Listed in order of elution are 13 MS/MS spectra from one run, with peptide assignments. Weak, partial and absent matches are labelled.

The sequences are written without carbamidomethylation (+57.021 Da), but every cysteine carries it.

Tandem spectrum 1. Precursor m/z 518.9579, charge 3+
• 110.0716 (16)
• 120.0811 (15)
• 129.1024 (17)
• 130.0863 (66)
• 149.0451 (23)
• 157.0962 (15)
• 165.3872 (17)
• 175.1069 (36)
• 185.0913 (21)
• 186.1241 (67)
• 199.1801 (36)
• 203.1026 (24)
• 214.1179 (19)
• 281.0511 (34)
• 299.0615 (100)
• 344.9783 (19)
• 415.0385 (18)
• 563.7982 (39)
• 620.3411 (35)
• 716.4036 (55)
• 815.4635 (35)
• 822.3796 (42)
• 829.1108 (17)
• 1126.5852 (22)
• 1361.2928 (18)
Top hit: TTLISSHVNQSVIR (confidence 90%)
Elemental formula: C66H115N21O22
Backbone bonds with an ion: 5 of 13
Measured neutral mass: 1553.852 Da
Marked peaks: imm H at 110.0716, a2 at 175.1069, b2-H2O at 185.0913, b2 at 203.1026, y10^2 at 563.7982, y11^2 at 620.3411, y6 at 716.4036, y7 at 815.4635, y10 at 1126.5852

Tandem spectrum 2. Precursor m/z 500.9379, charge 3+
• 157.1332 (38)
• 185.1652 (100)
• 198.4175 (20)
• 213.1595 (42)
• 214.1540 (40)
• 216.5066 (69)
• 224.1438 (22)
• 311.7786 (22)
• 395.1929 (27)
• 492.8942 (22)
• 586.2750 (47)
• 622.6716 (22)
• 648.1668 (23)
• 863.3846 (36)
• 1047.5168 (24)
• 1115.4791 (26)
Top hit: IVQLAINYAAHCK (confidence 90%)
Elemental formula: C67H109N19O18S
Backbone bonds with an ion: 4 of 12
Measured neutral mass: 1499.792 Da
Marked peaks: a2 at 185.1652, b2 at 213.1595, y5 at 586.2750, y7 at 863.3846, y9 at 1047.5168

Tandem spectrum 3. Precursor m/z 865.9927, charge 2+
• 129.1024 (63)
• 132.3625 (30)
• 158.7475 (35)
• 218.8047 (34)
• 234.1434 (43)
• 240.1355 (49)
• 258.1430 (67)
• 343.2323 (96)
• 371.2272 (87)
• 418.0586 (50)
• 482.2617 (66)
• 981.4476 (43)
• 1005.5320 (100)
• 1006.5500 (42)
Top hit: LSGILNKPANQITFSK (confidence 90%)
Elemental formula: C78H131N21O23
Backbone bonds with an ion: 5 of 15
Measured neutral mass: 1729.971 Da
Marked peaks: y1-H2O at 129.1024, y2 at 234.1434, b3-H2O at 240.1355, b3 at 258.1430, a4 at 343.2323, b4 at 371.2272, y4 at 482.2617, y9 at 1005.5320

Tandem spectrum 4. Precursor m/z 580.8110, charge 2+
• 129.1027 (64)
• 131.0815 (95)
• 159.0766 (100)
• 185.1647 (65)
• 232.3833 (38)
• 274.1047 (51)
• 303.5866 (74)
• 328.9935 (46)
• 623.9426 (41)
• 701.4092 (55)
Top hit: SADSVDVALVGK (confidence 90%)
Elemental formula: C49H85N13O19
Backbone bonds with an ion: 3 of 11
Measured neutral mass: 1159.607 Da
Marked peaks: y1-H2O at 129.1027, a2 at 131.0815, b2 at 159.0766, b3 at 274.1047, y7 at 701.4092

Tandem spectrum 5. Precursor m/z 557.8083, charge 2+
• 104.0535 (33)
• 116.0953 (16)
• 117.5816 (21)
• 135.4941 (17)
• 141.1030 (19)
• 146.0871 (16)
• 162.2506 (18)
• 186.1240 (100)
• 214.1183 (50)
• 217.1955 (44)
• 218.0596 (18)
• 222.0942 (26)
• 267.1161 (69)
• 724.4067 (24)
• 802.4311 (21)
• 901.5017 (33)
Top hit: NVVLEDIANK (confidence 60%)
Measured neutral mass: 1113.602 Da
Marked peaks: a2 at 186.1240, b2 at 214.1183, y7 at 802.4311, y8 at 901.5017

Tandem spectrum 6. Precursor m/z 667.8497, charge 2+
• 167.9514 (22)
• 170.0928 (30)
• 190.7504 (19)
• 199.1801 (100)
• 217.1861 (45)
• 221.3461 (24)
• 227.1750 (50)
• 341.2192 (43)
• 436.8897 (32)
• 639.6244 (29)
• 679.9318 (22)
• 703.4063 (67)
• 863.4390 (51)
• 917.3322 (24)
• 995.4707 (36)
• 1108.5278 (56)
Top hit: LINMCGGTIISR (confidence 90%)
Elemental formula: C55H99N17O17S2
Backbone bonds with an ion: 4 of 11
Measured neutral mass: 1333.685 Da
Marked peaks: a2 at 199.1801, b2 at 227.1750, b3 at 341.2192, y7 at 703.4063, y8 at 863.4390, y10 at 1108.5278

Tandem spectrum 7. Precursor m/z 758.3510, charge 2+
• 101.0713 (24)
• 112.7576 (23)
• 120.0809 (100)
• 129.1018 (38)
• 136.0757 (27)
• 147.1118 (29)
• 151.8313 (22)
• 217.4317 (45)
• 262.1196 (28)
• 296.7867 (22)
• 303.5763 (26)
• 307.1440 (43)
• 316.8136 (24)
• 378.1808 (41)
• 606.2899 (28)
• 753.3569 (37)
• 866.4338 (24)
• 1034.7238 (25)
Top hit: FNQEMIFVEACK (confidence 99%)
Elemental formula: C67H102N16O20S2
Backbone bonds with an ion: 7 of 11
Measured neutral mass: 1514.687 Da
Marked peaks: imm Q at 101.0713, imm F at 120.0809, y1-H2O at 129.1018, y1 at 147.1118, b2 at 262.1196, y2 at 307.1440, y3 at 378.1808, y5 at 606.2899, y6 at 753.3569, y7 at 866.4338

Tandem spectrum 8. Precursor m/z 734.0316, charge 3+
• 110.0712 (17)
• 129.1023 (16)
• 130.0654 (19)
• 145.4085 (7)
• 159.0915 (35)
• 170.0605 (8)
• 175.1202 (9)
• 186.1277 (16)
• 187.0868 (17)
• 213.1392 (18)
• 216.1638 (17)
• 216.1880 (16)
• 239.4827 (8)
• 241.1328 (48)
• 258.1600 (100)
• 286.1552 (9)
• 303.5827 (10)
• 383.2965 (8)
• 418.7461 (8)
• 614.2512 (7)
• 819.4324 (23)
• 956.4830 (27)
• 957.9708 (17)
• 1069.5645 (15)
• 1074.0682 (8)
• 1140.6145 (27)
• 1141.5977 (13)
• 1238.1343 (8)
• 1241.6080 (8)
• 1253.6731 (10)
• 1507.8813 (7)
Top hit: WVGGSEMEAIALHSNGSIVSR (confidence 90%)
Elemental formula: C94H150N28O31S
Backbone bonds with an ion: 7 of 20
Measured neutral mass: 2199.073 Da
Marked peaks: imm H at 110.0712, imm W at 159.0915, y1 at 175.1202, a2 at 258.1600, b2 at 286.1552, y8 at 819.4324, y9 at 956.4830, y19^2 at 957.9708, y10 at 1069.5645, y11 at 1140.6145, y12 at 1253.6731

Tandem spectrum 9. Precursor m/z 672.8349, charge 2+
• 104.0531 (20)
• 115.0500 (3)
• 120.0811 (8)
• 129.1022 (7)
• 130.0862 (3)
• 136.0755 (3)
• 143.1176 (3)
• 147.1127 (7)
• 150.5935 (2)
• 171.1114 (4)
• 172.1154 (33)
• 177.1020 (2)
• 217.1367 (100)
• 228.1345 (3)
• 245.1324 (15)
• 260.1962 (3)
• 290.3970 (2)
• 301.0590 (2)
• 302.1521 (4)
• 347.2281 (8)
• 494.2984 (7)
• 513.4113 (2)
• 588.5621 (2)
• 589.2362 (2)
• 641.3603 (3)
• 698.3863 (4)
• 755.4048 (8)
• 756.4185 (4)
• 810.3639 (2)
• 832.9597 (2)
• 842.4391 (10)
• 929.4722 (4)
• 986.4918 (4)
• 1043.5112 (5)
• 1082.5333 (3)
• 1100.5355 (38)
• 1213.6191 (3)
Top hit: MLGGGSSGGFFSLK (confidence 99%)
Elemental formula: C60H93N15O18S
Backbone bonds with an ion: 13 of 13
Measured neutral mass: 1343.655 Da
Marked peaks: imm M at 104.0531, internal GG at 115.0500, imm F at 120.0811, y1-H2O at 129.1022, y1-NH3 at 130.0862, internal LG-CO at 143.1176, y1 at 147.1127, internal LG at 171.1114, a2 at 217.1367, internal LGG at 228.1345, b2 at 245.1324, y2 at 260.1962, b3 at 302.1521, y3 at 347.2281, y4 at 494.2984, y5 at 641.3603, y6 at 698.3863, y7 at 755.4048, y8 at 842.4391, y9 at 929.4722, y10 at 986.4918, y11 at 1043.5112, y12-H2O at 1082.5333, y12 at 1100.5355, y13 at 1213.6191

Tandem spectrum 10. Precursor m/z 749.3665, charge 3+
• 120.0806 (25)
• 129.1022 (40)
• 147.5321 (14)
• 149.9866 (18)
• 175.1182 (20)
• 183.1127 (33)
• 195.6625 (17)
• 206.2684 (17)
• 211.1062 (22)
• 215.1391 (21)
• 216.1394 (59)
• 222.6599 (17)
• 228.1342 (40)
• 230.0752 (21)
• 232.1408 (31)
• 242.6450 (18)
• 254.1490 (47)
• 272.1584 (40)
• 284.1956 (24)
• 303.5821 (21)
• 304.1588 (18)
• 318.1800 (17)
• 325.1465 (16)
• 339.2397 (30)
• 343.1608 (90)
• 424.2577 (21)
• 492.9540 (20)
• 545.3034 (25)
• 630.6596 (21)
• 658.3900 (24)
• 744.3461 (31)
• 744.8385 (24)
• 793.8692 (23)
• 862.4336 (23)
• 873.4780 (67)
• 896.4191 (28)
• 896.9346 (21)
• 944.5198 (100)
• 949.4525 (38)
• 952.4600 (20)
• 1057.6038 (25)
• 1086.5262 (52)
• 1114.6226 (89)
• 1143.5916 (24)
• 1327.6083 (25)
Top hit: LNDLGFVCGAIHSDLTQTER (confidence 90%)
Elemental formula: C95H152N28O33S
Backbone bonds with an ion: 9 of 19
Measured neutral mass: 2245.078 Da
Marked peaks: imm F at 120.0806, y1 at 175.1182, b2-NH3 at 211.1062, b2 at 228.1342, y2 at 304.1588, internal LGF at 318.1800, b3-H2O at 325.1465, b3 at 343.1608, y13^2 at 744.3461, y14^2 at 793.8692, y7 at 862.4336, y8 at 949.4525, y17^2 at 952.4600, y9 at 1086.5262

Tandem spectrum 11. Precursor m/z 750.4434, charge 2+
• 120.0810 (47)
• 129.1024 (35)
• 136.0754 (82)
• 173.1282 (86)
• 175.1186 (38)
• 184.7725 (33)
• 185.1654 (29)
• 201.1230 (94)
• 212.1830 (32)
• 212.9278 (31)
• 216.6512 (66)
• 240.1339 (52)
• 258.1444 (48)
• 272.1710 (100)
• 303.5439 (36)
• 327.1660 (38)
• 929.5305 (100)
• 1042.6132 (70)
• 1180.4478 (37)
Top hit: SIGSILSGTSILVPR (confidence 90%)
Elemental formula: C66H118N18O21
Backbone bonds with an ion: 5 of 14
Measured neutral mass: 1498.872 Da
Marked peaks: a2 at 173.1282, y1 at 175.1186, b2 at 201.1230, b3-H2O at 240.1339, b3 at 258.1444, y2 at 272.1710, b4-H2O at 327.1660, y9 at 929.5305

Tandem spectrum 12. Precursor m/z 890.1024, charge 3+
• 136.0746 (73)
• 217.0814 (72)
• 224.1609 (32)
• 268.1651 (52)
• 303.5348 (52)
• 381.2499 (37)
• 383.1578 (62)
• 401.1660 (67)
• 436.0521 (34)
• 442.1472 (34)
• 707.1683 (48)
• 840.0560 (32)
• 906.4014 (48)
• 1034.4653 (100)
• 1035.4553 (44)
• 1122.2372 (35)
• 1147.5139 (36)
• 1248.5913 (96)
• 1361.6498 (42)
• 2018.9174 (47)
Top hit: TDTTYPLGIMDVLTIQSTNEHYR (confidence 60%)
Measured neutral mass: 2667.285 Da
Marked peaks: imm Y at 136.0746, b2 at 217.0814, internal PLG at 268.1651, internal PLGI at 381.2499, b4-H2O at 401.1660, y7 at 906.4014, y8 at 1034.4653, y10 at 1248.5913

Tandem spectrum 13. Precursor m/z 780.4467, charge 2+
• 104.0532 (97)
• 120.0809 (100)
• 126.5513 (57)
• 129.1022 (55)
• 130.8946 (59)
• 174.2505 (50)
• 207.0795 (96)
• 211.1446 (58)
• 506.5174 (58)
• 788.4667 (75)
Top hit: IKYGNLVPLLEIMG (confidence 60%)
Measured neutral mass: 1558.879 Da
Marked peaks: imm M at 104.0532, y2 at 207.0795, b7 at 788.4667

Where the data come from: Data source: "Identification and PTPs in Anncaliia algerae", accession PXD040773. Organism of origin: Anncaliia algerae. The sample: material: purified polar tubes from germinated spores; extract: sequential extract: 2.5% SDS, then 2.5% SDS with 100 mM DTT. Proteins were digested with trypsin. Run on Q Exactive HF, fragmented with HCD.